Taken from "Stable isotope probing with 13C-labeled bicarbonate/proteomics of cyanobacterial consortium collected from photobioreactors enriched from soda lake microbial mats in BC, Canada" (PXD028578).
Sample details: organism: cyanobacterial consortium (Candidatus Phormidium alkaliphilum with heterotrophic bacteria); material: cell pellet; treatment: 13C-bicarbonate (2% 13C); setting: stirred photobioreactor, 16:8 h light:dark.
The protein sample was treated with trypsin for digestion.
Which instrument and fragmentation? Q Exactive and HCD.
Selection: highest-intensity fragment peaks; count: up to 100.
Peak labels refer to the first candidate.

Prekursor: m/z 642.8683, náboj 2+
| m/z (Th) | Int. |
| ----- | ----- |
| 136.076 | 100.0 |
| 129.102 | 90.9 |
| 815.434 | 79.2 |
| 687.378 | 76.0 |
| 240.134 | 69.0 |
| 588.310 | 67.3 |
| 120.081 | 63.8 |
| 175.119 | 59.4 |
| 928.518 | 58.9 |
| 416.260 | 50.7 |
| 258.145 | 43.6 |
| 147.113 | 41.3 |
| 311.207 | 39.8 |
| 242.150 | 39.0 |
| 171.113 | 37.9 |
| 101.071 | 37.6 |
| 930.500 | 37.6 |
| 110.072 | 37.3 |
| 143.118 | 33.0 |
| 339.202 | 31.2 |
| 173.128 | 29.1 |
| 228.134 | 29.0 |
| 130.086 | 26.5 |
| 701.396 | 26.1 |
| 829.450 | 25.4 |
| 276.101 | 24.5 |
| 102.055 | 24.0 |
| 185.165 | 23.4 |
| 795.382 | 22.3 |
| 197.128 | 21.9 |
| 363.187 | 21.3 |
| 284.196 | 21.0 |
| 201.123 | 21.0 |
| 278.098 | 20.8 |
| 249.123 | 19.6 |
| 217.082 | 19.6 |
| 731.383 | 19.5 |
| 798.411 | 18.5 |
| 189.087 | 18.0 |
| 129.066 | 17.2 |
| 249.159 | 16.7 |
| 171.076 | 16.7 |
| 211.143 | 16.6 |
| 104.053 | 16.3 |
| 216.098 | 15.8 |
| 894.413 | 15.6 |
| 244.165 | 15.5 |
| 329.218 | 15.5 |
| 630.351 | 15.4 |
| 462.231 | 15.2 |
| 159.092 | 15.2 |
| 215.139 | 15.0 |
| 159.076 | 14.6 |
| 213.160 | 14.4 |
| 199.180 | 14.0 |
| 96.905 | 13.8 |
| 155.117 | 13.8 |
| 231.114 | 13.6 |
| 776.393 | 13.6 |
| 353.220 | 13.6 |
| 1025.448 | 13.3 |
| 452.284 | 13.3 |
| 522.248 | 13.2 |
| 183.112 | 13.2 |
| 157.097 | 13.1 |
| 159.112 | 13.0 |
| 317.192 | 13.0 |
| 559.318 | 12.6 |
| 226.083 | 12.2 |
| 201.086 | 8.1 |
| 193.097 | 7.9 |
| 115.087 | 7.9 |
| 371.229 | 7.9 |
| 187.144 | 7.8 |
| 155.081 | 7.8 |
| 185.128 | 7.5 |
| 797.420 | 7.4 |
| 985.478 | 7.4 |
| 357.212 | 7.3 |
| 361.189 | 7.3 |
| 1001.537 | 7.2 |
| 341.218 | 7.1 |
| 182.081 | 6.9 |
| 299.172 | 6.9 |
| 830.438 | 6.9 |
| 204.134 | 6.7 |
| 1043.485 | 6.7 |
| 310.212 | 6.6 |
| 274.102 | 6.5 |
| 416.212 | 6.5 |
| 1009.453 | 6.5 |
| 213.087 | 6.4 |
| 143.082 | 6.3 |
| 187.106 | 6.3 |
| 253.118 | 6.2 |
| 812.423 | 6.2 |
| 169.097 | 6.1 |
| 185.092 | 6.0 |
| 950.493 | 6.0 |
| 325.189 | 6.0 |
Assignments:
mz,ion
101.071,imm. Q
129.102,a(2)
157.097,b(2)
175.119,y(1)
240.134,b(3)-H2O
242.150,internal GIA
258.145,b(3)
329.218,a(4)
339.202,b(4)-H2O
341.218,internal VLQ
357.212,b(4)
371.229,internal GTVL
416.260,y(4)
452.284,b(5)-H2O
588.310,y(6)
687.378,y(7)
797.420,y(8)-H2O
798.411,y(8)-NH3
815.434,y(8)
928.518,y(9)
Rank 1: VGTVLQVGDGIAR, 99%
Formula: C55H97N17O18
Calculated mass: 1283.7197 Da
Share of listed intensity explained: 36%
Bond coverage: 8 of 12
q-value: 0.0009